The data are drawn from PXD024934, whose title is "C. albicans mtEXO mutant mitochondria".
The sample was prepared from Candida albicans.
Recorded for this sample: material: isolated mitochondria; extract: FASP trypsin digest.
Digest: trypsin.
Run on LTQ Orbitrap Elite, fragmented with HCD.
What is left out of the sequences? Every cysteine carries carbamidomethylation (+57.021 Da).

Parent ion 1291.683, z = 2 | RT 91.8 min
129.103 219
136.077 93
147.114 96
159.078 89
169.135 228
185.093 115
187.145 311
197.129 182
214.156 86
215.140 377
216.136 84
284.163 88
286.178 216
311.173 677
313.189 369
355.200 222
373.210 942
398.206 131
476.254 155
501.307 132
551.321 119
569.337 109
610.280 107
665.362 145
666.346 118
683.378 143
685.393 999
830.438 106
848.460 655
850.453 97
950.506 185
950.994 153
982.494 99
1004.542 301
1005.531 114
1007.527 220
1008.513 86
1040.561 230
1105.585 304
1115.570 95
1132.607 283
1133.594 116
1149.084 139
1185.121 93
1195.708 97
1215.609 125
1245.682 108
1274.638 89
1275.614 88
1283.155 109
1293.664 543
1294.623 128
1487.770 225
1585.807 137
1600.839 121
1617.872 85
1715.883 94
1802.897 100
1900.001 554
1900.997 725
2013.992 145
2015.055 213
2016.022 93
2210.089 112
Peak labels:
- 129.10: y_1-H2O
- 136.08: immonium Y
- 147.11: y_1
- 159.08: internal-AS
- 185.09: internal-SP
- 187.15: a_2
- 197.13: b_2-H2O
- 215.14: b_2
- 216.14: internal-SK
- 284.16: internal-SPV
- 286.18: b_3
- 311.17: internal-PVN
- 313.19: internal-PSK
- 355.20: b_4-H2O
- 373.21: b_4
- 398.21: internal-SPVN
- 476.25: internal-YPSK
- 501.31: y_4
- 551.32: b_6-H2O
- 569.34: b_6
- 665.36: b_7-H2O
- 666.35: b_7-NH3
- 683.38: b_7
- 685.39: y_6
- 830.44: y_7-H2O
- 848.46: y_7
- 950.51: y_17(2+)
- 982.49: b_10
- 1004.54: y_9
- 1007.53: y_18(2+)
- 1105.59: b_21(2+)
- 1115.57: y_10-NH3
- 1132.61: y_10
- 1149.08: y_21(2+)
- 1245.68: y_11
- 1283.16: precursor-NH3(2+)
- 1487.77: y_13
- 1600.84: y_14
- 1715.88: y_15
- 1802.90: y_16
- 1900.00: y_17
- 1901.00: y_17 M+1
- 2013.99: y_18
Ranked matches:
#1 TLASPVNPSDINQIQGVYPSKPEK (confident, 99%)
Modified residues: none; Elemental formula: C114H184N30O38; Share of listed intensity explained: 78%